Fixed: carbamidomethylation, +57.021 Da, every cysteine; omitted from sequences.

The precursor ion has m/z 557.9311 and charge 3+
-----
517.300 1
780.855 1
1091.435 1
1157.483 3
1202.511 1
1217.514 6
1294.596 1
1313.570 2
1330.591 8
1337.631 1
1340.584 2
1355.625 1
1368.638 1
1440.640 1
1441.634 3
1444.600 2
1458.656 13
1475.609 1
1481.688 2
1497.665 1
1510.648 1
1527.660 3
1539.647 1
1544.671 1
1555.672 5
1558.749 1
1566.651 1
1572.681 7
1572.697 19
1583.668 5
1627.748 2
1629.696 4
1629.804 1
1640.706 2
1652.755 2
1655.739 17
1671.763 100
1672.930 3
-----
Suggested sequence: VNQIGSVTESLQACK with a potassium ion in place of a proton (+37.956 Da); the site is not settled, tentative, 40%
Peaks accounted for: 1217.514 -> y11+, 1330.591 -> y12+, 1458.656 -> y13+, 1572.697 -> y14+, 1294.596 -> b12+, 1313.570 -> y12-NH3+, 1440.640 -> y13-H2O+, 1441.634 -> y13-NH3+, 1555.672 -> y14-NH3+, 1671.763 -> prec+

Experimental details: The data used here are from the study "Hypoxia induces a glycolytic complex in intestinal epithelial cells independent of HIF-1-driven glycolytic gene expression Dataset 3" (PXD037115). Sample source (organism): Homo sapiens. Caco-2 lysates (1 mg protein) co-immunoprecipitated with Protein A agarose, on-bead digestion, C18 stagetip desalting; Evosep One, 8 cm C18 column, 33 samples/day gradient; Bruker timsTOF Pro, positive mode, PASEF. Proteins were subjected to digestion with trypsin. Fragment m/z values are singly charged equivalents where a charge could be assigned, and as recorded otherwise.